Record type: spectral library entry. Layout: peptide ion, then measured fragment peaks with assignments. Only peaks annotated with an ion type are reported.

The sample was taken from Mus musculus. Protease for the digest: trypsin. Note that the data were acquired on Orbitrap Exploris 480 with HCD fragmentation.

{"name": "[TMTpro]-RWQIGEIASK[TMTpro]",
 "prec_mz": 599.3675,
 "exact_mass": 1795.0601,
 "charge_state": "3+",
 "masses": [305.216, 379.720, 388.233, 451.324, 537.809, 538.356, 594.352, 609.394, 629.870, 673.385, 722.478, 758.433, 775.458, 871.518, 908.545, 1046.615, 1057.583, 1074.611, 1159.702, 1187.697, 1230.739, 1258.734, 1317.770, 1345.770],
 "heights": [32, 12, 14, 42, 100, 67, 32, 74, 32, 15, 22, 42, 17, 16, 26, 31, 34, 83, 18, 24, 33, 29, 26, 17],
 "ann": ["whole tag", "b3-NH3 2+", "b3 2+", "y1", "b6 2+", "y2", "b7 2+", "y3", "b8 2+", "b9 2+", "y4", "b3-NH3", "b3", "b4-NH3", "y6", "a6", "b6-NH3", "b6", "a7", "b7", "a8", "b8", "y9-H2O", "b9"]}
Confidence in the match: 99%